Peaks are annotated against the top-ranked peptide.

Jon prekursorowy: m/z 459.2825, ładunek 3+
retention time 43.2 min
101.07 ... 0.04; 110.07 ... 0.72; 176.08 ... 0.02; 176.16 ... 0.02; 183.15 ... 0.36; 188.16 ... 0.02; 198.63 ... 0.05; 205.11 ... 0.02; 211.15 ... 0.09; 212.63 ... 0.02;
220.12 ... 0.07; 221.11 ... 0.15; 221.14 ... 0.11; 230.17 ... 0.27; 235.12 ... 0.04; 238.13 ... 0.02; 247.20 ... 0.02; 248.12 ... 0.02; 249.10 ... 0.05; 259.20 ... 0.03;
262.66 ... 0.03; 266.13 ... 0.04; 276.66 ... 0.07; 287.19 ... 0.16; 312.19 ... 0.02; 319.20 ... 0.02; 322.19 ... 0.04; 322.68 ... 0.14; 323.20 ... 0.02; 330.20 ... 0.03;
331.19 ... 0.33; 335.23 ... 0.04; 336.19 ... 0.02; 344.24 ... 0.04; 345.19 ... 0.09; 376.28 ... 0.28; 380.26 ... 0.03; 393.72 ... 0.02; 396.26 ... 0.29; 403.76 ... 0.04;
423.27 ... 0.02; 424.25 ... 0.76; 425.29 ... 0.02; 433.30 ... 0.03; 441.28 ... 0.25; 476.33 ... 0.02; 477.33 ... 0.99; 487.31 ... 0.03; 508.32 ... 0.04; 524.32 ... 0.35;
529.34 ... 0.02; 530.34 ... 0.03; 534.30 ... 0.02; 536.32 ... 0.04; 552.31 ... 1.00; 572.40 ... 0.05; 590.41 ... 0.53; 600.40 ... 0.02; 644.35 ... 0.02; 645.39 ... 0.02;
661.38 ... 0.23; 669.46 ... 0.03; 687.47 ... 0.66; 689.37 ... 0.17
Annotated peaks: 376.28 y1+ +K[+229.1629], 477.33 y2+ +T, 590.41 y3+ +L, 687.47 y4+ +P, 344.24 y4++, 287.19 b1+ +[+229.1629]-G, 424.25 b2+ +H, 212.63 b2++, 552.31 b3+ +Q, 276.66 b3++, 689.37 b4+ +H, 345.19 b4++, 393.72 b5++ +P, 572.40 y3-H2O+, 669.46 y4-H2O+, 335.23 y4-H2O++, 403.76 y5-H2O++, 536.32 y7-H2O++, 534.30 b3-H2O+, 336.19 b4-H2O++, 259.20 a1+, 396.26 a2+, 524.32 a3+, 661.38 a4+, 183.15 int. PL-CO, 211.15 int. PL, 235.12 int. HP, 238.13 int. HQ-CO, 266.13 int. HQ, 312.19 int. PLT, 101.07 immonium Q, 110.07 immonium H, 230.17 intact tag
Candidate: [+229.1629]-GHQHPLTK[+229.1629]
Posterior probability: 99%
Formula: C56[13C]8H104N16[15N]2O15
Mass error: +8.6 ppm
Intensity explained: 82%
From protein: Phenylalanine--tRNA ligase alpha subunit (pheS, B8G0L8)
Protein positions: 105-112
Species: Desulfitobacterium hafniense
Order not shown by the fragments: none

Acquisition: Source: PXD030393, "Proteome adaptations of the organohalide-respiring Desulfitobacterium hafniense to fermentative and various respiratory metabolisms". Organism: Desulfitobacterium hafniense DCB-2. Experimental condition: strain: DCB-2; material: cells; extract: OFF-Gel peptide fraction; fraction: 12. The digest was prepared with trypsin. MS2 spectra: HCD, acquired on Orbitrap Fusion Lumos.